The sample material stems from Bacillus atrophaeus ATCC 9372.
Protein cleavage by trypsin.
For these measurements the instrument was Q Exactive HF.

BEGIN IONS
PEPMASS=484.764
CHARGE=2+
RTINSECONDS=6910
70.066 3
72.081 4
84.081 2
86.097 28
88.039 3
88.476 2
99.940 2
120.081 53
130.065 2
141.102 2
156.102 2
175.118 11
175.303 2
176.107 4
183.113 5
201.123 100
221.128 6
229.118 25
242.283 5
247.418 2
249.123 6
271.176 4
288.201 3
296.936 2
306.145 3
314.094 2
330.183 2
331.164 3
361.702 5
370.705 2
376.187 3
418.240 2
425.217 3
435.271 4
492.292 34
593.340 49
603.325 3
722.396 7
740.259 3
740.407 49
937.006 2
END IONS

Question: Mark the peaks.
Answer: {"a2": 201.123, "F immonium": 120.081, "y5": 593.340, "y6": 740.407, "y4": 492.292, "L/I immonium": 86.097, "b2": 229.118, "y1": 175.118, "y6-H2O": 722.396, "internal-FT": 249.123, "internal-FT-CO": 221.128, "y6-H2O++": 361.702, "y3": 435.271, "y2-NH3": 271.176, "internal-FTG": 306.145, "y2": 288.201, "a1": 88.039, "b3": 376.187, "y3-NH3": 418.240, "y6++": 370.705}

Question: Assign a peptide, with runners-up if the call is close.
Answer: DLFTGFLR
Confidence: 99%
Next best: none close